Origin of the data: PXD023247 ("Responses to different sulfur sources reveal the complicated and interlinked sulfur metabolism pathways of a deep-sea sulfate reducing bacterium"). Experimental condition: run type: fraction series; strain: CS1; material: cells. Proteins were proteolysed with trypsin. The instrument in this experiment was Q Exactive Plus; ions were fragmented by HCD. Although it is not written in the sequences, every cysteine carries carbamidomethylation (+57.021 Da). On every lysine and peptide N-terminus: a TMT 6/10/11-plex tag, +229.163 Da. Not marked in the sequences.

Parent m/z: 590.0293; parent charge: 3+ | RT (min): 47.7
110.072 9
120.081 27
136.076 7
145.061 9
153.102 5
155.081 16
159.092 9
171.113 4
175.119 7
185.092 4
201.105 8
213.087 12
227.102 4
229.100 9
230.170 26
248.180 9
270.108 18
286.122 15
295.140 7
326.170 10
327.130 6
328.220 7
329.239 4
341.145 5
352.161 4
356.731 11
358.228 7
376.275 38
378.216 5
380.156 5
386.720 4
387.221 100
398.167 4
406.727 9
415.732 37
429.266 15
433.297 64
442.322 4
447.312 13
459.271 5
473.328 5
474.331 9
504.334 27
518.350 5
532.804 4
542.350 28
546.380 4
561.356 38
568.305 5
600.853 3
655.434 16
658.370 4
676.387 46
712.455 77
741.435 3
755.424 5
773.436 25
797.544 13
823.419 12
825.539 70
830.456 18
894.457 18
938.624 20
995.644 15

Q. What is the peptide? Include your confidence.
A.
1) QAILGLIGPN(+0.98)GAGK | 0.99

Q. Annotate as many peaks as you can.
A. 155.08 internal GP, 171.11 internal LG, 185.09 internal PN(+0.98)-28, 213.09 internal PN(+0.98), 230.17 tag ion, 270.11 internal GPN(+0.98), 327.13 internal GPN(+0.98)G, 341.15 internal PN(+0.98)GA, 358.23 b1, 376.28 y1, 387.22 y6^2, 398.17 internal PN(+0.98)GAG, 415.73 y7^2, 429.27 b2, 433.30 y2, 504.33 y3, 542.35 b3, 561.36 y4, 655.43 b4, 676.39 y5, 712.46 b5, 773.44 y6, 797.54 a6, 825.54 b6, 830.46 y7, 938.62 b7, 995.64 b8

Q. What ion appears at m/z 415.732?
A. The peak at m/z 415.732 belongs to y7^2, i.e. the last 7 residues (GPNGAGK), charge 2+.

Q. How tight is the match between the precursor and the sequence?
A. A theoretical m/z of 590.0293 puts the error at 0.0 ppm.

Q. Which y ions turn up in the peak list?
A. y1, y2, y3, y4, y5, y6 and y7.

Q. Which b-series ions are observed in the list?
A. b1, b2, b3, b4, b5, b6, b7 and b8.